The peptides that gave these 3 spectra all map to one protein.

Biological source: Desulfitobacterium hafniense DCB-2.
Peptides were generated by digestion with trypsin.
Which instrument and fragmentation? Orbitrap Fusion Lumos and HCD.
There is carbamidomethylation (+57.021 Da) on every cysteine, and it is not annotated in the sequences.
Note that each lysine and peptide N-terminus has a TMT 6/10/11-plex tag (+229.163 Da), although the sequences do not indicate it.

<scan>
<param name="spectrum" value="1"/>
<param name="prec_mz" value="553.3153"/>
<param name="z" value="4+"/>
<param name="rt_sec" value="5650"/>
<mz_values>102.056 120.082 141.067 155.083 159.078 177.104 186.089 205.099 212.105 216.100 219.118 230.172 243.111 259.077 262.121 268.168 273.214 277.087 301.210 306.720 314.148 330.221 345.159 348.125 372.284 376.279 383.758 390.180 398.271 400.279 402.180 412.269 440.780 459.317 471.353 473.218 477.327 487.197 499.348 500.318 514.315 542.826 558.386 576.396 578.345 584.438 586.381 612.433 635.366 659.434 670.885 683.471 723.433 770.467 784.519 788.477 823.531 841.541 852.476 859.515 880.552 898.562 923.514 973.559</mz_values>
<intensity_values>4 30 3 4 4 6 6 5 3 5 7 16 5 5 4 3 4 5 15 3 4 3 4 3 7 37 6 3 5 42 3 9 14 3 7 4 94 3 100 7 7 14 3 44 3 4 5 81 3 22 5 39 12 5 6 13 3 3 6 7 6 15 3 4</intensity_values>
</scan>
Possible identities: {"AVVLATGGFGANAEM[Oxidation]VTK": "firm"}
Interpreted peaks:
499.348	b3+
477.327	y2+
612.433	b4+
576.396	y3+
400.279	b2+
683.471	b5+
376.279	y1+
120.082	imm F
659.434	y4-CH4SO+
230.172	whole tag
898.562	b8+
301.210	b1+
788.477	y5-CH4SO+
723.433	y4+
471.353	a3+
859.515	y6-CH4SO+
372.284	a2+
186.089	internal AN
852.476	y5+
784.519	b6+
177.104	internal GF-CO
880.552	b8-H2O+
243.111	internal GAN
205.099	internal GF
216.100	internal TGG
277.087	internal EM[Oxidation]
259.077	internal EM[Oxidation]-H2O
262.121	internal GGF
314.148	internal GANA
584.438	a4+
973.559	y7-CH4SO+
273.214	a1+
159.078	internal TG
102.056	imm E
348.125	internal AEM[Oxidation]
841.541	b7+
558.386	y3-H2O+
923.514	y6+
823.531	b7-H2O+
459.317	y2-H2O+
390.180	internal FGAN
141.067	internal TG-H2O

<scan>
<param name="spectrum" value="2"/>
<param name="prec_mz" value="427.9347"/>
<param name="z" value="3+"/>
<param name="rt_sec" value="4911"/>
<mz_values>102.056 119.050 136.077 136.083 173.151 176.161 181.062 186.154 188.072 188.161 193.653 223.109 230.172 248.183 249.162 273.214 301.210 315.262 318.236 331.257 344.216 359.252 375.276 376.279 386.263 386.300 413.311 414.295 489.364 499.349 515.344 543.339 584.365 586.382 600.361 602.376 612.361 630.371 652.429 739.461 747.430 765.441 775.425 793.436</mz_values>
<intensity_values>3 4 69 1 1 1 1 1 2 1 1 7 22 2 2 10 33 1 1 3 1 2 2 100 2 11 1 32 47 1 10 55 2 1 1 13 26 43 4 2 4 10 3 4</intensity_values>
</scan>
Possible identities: {"AIESYIK": "firm"}
Interpreted peaks:
376.279	y1+
136.077	imm Y
543.339	b3+
489.364	y2+
630.371	b4+
301.210	b1+
414.295	b2+
612.361	b4-H2O+
230.172	whole tag
602.376	a4+
386.300	a2+
515.344	a3+
765.441	a5+
273.214	a1+
793.436	b5+
652.429	y3+
775.425	b5-H2O+
102.056	imm E
359.252	y1-NH3+
739.461	y4+

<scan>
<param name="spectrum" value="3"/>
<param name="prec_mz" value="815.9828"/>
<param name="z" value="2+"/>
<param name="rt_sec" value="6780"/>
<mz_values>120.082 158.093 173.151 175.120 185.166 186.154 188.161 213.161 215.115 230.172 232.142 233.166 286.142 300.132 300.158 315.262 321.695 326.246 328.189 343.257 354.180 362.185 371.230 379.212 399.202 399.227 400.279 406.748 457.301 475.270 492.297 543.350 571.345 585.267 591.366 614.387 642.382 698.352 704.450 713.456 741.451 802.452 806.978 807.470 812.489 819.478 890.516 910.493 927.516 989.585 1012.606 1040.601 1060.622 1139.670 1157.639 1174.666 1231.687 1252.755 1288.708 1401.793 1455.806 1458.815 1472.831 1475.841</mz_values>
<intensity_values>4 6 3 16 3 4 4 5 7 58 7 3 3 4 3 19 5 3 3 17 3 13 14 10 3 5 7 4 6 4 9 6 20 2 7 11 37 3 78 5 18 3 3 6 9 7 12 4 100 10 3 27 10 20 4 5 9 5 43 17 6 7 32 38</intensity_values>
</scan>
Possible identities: {"LGGNAVADIVIFGR": "firm"}
Interpreted peaks:
927.516	b8+
704.450	y6+
230.172	whole tag
1288.708	y13+
642.382	b5+
1040.601	b9+
571.345	b4+
1139.670	b10+
315.262	a1+
741.451	b6+
343.257	b1+
175.120	y1+
362.185	y3-NH3+
890.516	y8+
614.387	a5+
379.212	y3+
1060.622	y10+
989.585	y9+
812.489	b7+
1231.687	y12+
492.297	y4+
400.279	b2+
819.478	y7+
591.366	y5+
215.115	y2-NH3+
232.142	y2+
158.093	y1-NH3+
807.470	precursor-NH3++
457.301	b3+
543.350	a4+
1252.755	b11+
713.456	a6+
1174.666	y11+
213.161	internal IV
399.227	internal VADI
300.132	internal GGNA
910.493	b8-NH3+
120.082	imm F
475.270	y4-NH3+
1157.639	y11-NH3+
286.142	internal VAD
806.978	precursor-H2O++
300.158	internal ADI
802.452	y7-NH3+
185.166	internal IV-CO
1012.606	a9+
328.189	internal DIV
326.246	internal IVI

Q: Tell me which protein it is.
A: Urocanate reductase (Dhaf_4309, B8FUP4).

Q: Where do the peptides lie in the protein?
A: AVVLATGGFGANAEMVTK (224-241), AIESYIK (347-353), LGGNAVADIVIFGR (461-474).

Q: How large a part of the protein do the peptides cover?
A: They cover 39 of 598 residues (7%).